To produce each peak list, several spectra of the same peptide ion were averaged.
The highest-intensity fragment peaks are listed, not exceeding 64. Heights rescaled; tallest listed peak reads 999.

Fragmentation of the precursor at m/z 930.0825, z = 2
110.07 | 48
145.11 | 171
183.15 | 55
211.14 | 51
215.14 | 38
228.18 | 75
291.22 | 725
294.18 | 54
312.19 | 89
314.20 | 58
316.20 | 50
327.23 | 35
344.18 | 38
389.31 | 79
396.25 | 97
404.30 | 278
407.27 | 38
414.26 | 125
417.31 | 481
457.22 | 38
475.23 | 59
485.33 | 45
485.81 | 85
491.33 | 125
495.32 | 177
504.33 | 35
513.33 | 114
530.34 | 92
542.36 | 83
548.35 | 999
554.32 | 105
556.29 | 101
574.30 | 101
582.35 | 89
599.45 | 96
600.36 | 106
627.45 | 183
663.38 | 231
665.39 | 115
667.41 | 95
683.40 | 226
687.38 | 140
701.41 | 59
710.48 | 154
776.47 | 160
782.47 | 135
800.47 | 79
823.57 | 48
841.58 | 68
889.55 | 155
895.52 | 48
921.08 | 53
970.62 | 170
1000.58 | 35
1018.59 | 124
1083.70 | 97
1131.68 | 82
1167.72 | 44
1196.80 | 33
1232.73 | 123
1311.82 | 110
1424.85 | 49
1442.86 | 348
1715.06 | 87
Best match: (itraq4)-K(itraq4)PITIELLDGSIK(itraq4) - very strong, 99%
PTMs: an iTRAQ 4-plex tag on the N-terminus, an iTRAQ 4-plex tag on K1 and an iTRAQ 4-plex tag on K13
Molecular formula: C77[13C]9H151N18[15N]3O23
Monoisotopic mass: 1858.1505 Da
Explained intensity: 72%
Bonds covered: 11 of 12
Residues whose order the peaks leave open: P2-I3
Peak assignments: y1+ at 291.22 | y2+ at 404.30 | y3+ at 491.33 | y4+ at 548.35 | y5+ at 663.38 | y6+ at 776.47 | y7+ at 889.55 | y8+ at 1018.59 | y9+ at 1131.68 | y10+ at 1232.73 | y12+ at 1442.86 | b1+ at 417.31 | b3+ at 627.45 | b5+ at 841.58 | b6+ at 970.62 | b6++ at 485.81 | b7+ at 1083.70 | b7++ at 542.36 | b8+ at 1196.80 | b9+ at 1311.82 | y4-H2O+ at 530.34 | y8-H2O+ at 1000.58 | y12-H2O+ at 1424.85 | b4-H2O+ at 710.48 | b5-H2O+ at 823.57 | a1+ at 389.31 | a3+ at 599.45 | precursor-H2O++ at 921.08 | PI-CO internal at 183.15 | PI internal at 211.14 | IT internal at 215.14 | PIT-H2O internal at 294.18 | PIT internal at 312.19 | TIE internal at 344.18 | PITIE internal at 554.32 | PITIEL internal at 667.41 | cleaved tag at 145.11

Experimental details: Organism of origin: Plasmodium falciparum. Fragment ions were generated by HCD.